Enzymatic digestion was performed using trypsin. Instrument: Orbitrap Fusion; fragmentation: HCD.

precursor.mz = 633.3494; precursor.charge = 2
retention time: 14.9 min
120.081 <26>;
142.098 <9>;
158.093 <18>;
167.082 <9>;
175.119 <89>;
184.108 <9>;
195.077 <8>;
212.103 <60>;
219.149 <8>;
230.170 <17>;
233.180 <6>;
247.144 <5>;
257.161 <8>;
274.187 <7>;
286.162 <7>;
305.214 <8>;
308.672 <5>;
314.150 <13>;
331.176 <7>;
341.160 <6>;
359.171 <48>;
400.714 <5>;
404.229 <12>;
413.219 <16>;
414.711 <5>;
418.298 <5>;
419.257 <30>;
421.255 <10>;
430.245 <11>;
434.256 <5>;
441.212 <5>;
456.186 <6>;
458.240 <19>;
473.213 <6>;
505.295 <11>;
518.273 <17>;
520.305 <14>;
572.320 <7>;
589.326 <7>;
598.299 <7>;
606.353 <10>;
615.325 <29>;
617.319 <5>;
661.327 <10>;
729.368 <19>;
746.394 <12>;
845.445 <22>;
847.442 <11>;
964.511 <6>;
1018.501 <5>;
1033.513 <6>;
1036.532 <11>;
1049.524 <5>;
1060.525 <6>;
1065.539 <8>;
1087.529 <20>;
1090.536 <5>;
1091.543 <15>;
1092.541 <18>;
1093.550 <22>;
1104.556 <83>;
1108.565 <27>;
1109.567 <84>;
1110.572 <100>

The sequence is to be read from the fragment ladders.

The precursor m/z of 633.3494 at charge 2+ translates to a neutral mass of 1264.684 Da.

y-ion series, C-terminus onward, starting at 19.018 (water plus a proton):
y1 175.119: +156.101 = R
y2 274.187: +99.068 = V
y3 421.255: +147.068 = F
y? 746.394: +325.139 = a stretch that the mass alone does not identify
y? 847.442: +101.048 = T
The whole peptide (MH+) lies 418.25 above the last y ion, matching N with the terminal +304.21

The b ladder begins at 1.007 (a proton) and is read from the N-terminus:
b1 419.257: +418.250 = N with the terminal +304.21
b2 520.305: +101.048 = T
b? 845.445: +325.140 = a stretch that the mass alone does not identify
Whole peptide (MH+, less water) minus the last b ion: 402.24 = a stretch that the mass alone does not identify

The steps fix [TMTpro]-NT[325.140]FVR, where a mass stands for residues that they leave open.

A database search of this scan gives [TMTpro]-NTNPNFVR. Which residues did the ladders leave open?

NPN accounts for the 325.140 gap (calc. 325.139).
Total: 1264.685 Da calculated, 1264.684 Da from the precursor.

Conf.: 99%
Fragment matches: 120.081 -> immonium F | 158.093 -> y1-NH3 | 175.119 -> y1 | 257.161 -> y2-NH3 | 274.187 -> y2 | 305.214 -> intact tag | 359.171 -> int. PNF | 404.229 -> y3-NH3 | 419.257 -> b1 | 421.255 -> y3 | 458.240 -> int. PNFV | 473.213 -> int. NPNF | 518.273 -> y4-NH3 | 520.305 -> b2 | 606.353 -> a3 | 615.325 -> y5-NH3 | 617.319 -> b3-NH3 | 729.368 -> y6-NH3 | 746.394 -> y6 | 845.445 -> b5 | 847.442 -> y7